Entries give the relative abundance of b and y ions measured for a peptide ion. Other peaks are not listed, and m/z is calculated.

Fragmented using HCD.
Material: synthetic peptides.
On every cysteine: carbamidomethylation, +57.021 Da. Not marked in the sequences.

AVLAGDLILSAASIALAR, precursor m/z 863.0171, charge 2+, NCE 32
972.58 <100> y10
859.50 <95> y9
772.47 <56> y8
1085.67 <48> y11
1370.80 <36> y14
640.37 <28> b7
284.20 <23> b3
701.43 <23> y7
1198.75 <21> y12
171.11 <16> b2
527.28 <15> b6
753.45 <15> b8
1441.84 <15> y15
630.39 <11> y6
1313.78 <11> y13
175.12 <10> y1
355.23 <8> b4
430.28 <7> y4
246.16 <3> y2
359.24 <2> y3
543.36 <2> y5
866.53 <2> b9
953.57 <2> b10
1554.92 <2> y16

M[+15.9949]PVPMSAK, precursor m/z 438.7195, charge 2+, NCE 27
533.28 <100> y5
729.40 <33> y7
344.16 <30> b3
632.34 <20> y6
245.10 <18> b2
147.11 <13> y1
305.18 <8> y3
365.20 <7> y7++
218.15 <4> y2
267.14 <4> y5++
436.22 <3> y4

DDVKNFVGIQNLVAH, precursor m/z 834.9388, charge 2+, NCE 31
156.08 <100> y1
227.11 <93> y2
851.47 <55> y8
1211.65 <31> y11
950.54 <30> y9
326.18 <25> y3
572.27 <24> b5
670.38 <22> y12++
1097.61 <21> y10
231.06 <17> b2
681.37 <16> y6
719.34 <16> b6
719.91 <15> y13++
553.31 <14> y5
818.40 <14> b7
330.13 <12> b3
615.81 <9> b11++
672.35 <9> b12++
439.27 <8> y4
458.22 <7> b4
794.45 <7> y7
988.51 <7> b9
875.43 <5> b8
1230.61 <5> b11
1339.75 <5> y12
1343.70 <4> b12
558.79 <3> b10++
777.43 <3> y14++
1116.57 <3> b10
1442.76 <3> b13
1513.80 <3> b14
494.76 <2> b9++